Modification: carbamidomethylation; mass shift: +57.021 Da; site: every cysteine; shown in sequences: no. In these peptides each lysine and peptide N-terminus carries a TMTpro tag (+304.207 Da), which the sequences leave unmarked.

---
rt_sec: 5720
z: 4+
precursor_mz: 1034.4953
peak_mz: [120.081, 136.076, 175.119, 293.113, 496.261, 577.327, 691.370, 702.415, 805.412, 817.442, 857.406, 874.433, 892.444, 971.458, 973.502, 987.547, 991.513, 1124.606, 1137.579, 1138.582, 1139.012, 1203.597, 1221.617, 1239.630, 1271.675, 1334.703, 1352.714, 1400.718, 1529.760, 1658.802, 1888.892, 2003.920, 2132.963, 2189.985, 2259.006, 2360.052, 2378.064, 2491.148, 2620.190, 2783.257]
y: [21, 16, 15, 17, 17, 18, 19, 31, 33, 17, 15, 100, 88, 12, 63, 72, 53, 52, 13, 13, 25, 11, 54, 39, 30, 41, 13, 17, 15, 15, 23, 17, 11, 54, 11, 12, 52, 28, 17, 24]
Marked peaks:
120.081	immonium F
136.076	immonium Y
175.119	y1
293.113	int. YE
577.327	b3
691.370	b4
702.415	y6
805.412	b5
817.442	y7
874.433	b6-H2O
892.444	b6
973.502	b7-H2O
987.547	y9
991.513	b7
1124.606	y10
1138.582	b8
1139.012	y20++
1221.617	b9-H2O
1239.630	b9
1271.675	y11
1334.703	b10-H2O
1352.714	b10
1400.718	y12
1529.760	y13
1658.802	y14
1888.892	y16
2003.920	y17
2132.963	y18
2189.985	y19
2259.006	y20-H2O
2360.052	y21-H2O
2378.064	y21
2491.148	y22
2620.190	y23
2783.257	y24
Peptide: SGQNNSVFTLYELTSGEDTEEEEFHGLDEATLLR (prob. 0.99)
Modified residues: only the fixed ones; Chemical formula: C172[13C]7H273N43[15N]2O67; Monoisotopic mass: 4133.9514 Da; Precursor error: +0.2 ppm; Intensity explained: 94%; From protein: Vacuolar protein-sorting-associated protein 25 (Vps25, P0C0A1); Residues: 118-151; Organism: Rattus norvegicus; Neutral mass: 4133.952 Da

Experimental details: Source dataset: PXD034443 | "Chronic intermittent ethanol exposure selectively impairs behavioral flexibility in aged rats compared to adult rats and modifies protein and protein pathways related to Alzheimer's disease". Sample origin: Rattus norvegicus. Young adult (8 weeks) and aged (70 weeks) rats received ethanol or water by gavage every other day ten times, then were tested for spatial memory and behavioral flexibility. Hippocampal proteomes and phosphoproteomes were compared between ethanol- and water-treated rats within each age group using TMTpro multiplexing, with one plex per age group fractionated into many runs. Sample details: material: hippocampus; time: aged (70 weeks old at start); tmt mix: ethanol gavage and water gavage rats; fraction: 15. Proteins were cut into peptides with trypsin. Measured on Q Exactive HF.